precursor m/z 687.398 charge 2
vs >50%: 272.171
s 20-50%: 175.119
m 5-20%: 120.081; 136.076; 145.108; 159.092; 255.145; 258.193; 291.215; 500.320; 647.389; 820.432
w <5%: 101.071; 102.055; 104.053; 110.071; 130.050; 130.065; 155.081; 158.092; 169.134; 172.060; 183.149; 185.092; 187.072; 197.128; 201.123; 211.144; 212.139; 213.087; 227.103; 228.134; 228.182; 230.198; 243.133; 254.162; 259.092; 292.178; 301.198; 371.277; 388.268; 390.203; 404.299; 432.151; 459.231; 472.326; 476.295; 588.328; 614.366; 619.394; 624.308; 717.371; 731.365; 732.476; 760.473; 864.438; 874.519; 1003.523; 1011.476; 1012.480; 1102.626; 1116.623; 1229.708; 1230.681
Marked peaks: y1 = 175.12, y2 = 272.17, y8 = 1003.52, b1 = 258.19, b2 = 371.28, b3 = 500.32, b4 = 647.39, b5 = 760.47, b6 = 874.52, b8 = 1102.63, y1-NH3 = 158.09, y2-H2O = 254.16, y2-NH3 = 255.15, a1 = 230.20, a3 = 472.33, a4 = 619.39, a5 = 732.48, int DP-CO = 185.09, int DP = 213.09, int LN = 228.13, int LE = 243.13, int LEF = 390.20, imm. E = 102.06, imm. F = 120.08, whole tag = 145.11
Match: [iTRAQ4plex]-LLEFLNLDPR (confidence 0.99)
Chemical formula: C61[13C]3H104N15[15N]O17
Theoretical neutral mass: 1372.7836 Da
Bond coverage: 8 of 9
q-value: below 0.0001
Protein's organism: Mus musculus
Precursor neutral mass: 1372.781 Da
Order not fixed by the main ion series: L7-D8

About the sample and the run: This sample is of Mus musculus origin. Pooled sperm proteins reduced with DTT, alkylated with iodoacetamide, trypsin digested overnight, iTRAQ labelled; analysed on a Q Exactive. Recorded for this sample: material: sperm; itraq mix: Cmtm4 knockout and wild type. Peptides were generated by digestion with trypsin. Instrument: Q Exactive.